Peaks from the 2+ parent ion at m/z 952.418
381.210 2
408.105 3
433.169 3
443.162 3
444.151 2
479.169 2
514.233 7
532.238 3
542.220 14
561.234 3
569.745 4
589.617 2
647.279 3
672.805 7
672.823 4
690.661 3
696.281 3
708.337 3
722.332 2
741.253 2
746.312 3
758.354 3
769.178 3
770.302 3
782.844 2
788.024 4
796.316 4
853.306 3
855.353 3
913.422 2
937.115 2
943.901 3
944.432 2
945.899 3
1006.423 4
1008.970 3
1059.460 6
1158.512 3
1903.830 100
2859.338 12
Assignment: (pyro)-QFDSVWVSTDHDDIEK
How sure: 0.90
Matched intensity: 58%; Cleavages seen: 4 of 15; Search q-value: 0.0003; Precursor neutral mass: 1902.821 Da
Interpreted peaks: 1059.460 y9; 1158.512 y10; 672.805 y11(2+); 722.332 y12(2+); 746.312 b6; 443.162 b4-H2O; 542.220 b5-H2O; 943.901 precursor-NH3(2+); 1903.830 precursor

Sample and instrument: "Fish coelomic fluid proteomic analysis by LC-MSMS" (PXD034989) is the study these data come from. The digest was prepared with trypsin. What were the spectra measured on? timsTOF Pro.